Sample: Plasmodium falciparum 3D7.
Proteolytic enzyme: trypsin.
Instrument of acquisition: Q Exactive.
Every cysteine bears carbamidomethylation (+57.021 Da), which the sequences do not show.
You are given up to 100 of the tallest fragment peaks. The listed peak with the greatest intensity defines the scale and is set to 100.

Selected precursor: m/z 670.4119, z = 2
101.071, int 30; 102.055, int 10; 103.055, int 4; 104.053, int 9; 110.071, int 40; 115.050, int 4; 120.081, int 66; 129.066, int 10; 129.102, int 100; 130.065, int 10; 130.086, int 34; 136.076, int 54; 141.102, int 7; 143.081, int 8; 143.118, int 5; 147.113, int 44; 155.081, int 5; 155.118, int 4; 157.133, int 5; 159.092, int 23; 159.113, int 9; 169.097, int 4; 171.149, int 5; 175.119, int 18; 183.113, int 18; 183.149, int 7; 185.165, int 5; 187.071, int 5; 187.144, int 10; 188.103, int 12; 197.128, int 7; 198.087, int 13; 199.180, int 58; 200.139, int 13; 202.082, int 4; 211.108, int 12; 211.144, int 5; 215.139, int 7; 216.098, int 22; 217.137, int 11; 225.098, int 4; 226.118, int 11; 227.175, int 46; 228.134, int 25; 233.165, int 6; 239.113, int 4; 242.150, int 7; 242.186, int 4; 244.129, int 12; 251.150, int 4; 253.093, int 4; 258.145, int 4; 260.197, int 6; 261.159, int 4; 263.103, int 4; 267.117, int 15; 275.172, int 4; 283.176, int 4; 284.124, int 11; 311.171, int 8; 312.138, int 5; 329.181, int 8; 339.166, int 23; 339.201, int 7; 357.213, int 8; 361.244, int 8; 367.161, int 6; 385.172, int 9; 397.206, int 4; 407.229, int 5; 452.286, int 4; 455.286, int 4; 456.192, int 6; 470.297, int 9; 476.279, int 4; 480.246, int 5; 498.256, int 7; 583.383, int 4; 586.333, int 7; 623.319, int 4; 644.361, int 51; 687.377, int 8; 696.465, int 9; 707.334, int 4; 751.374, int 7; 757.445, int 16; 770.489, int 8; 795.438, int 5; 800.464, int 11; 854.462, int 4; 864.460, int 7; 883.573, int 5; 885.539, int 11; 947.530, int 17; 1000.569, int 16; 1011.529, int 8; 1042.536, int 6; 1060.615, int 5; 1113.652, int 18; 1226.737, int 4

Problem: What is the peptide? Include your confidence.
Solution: LLLDKLPADTIK, 99%

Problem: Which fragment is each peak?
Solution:
129.102	y1-H2O
130.086	y1-NH3
147.113	y1
199.180	a2
227.175	b2
242.186	y2-H2O
260.197	y2
284.124	PAD internal
357.213	LDK internal
361.244	y3
385.172	PADT internal
397.206	LPAD internal
455.286	b4
470.297	LLDK internal
498.256	PADTI internal
583.383	b5
644.361	y6
696.465	b6
757.445	y7
885.539	y8
1000.569	y9
1113.652	y10
1226.737	y11

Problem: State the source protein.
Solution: U3 small nucleolar RNA-associated protein 7, putative (PF3D7_0722600, Q8IBM7), residues 525 to 536.